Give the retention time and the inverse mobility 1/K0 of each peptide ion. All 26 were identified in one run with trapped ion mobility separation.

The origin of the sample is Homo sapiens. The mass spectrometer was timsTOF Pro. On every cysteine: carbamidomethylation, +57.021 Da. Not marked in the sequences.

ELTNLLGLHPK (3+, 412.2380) RT 55.8 min; 1/K0 = 0.773
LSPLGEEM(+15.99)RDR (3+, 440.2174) RT 26.3 min; 1/K0 = 0.761
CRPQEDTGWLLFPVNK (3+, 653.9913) RT 71.5 min; 1/K0 = 0.822
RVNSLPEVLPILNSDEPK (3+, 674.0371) RT 72.7 min; 1/K0 = 0.897
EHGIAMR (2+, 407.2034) RT 9.7 min; 1/K0 = 0.766
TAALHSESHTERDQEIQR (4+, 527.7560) RT 17.0 min; 1/K0 = 0.865
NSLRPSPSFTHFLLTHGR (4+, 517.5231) RT 51.1 min; 1/K0 = 0.814
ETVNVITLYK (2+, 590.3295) RT 57.1 min; 1/K0 = 0.887
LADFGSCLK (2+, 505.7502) RT 44.7 min; 1/K0 = 0.837
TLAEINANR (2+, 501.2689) RT 28.5 min; 1/K0 = 0.835
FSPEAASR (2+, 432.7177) RT 20.6 min; 1/K0 = 0.791
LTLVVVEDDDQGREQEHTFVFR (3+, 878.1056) RT 67.2 min; 1/K0 = 1.037
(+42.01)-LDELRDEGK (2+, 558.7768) RT 33.7 min; 1/K0 = 0.882
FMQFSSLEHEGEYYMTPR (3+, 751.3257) RT 71.2 min; 1/K0 = 0.919
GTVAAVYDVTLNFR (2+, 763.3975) RT 75.3 min; 1/K0 = 1.094
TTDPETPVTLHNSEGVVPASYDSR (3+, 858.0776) RT 51.6 min; 1/K0 = 0.953
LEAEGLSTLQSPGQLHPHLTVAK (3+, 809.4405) RT 57.3 min; 1/K0 = 1.036
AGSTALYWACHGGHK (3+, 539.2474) RT 28.8 min; 1/K0 = 0.816
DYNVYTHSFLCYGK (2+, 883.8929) RT 61.4 min; 1/K0 = 1.110
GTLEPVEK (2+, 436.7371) RT 23.4 min; 1/K0 = 0.781
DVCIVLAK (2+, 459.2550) RT 48.4 min; 1/K0 = 0.820
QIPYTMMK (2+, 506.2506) RT 44.2 min; 1/K0 = 0.869
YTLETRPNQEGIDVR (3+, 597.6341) RT 41.9 min; 1/K0 = 0.845
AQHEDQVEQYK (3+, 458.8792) RT 16.9 min; 1/K0 = 0.779
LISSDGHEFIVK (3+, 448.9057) RT 44.1 min; 1/K0 = 0.797
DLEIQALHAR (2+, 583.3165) RT 44.5 min; 1/K0 = 0.937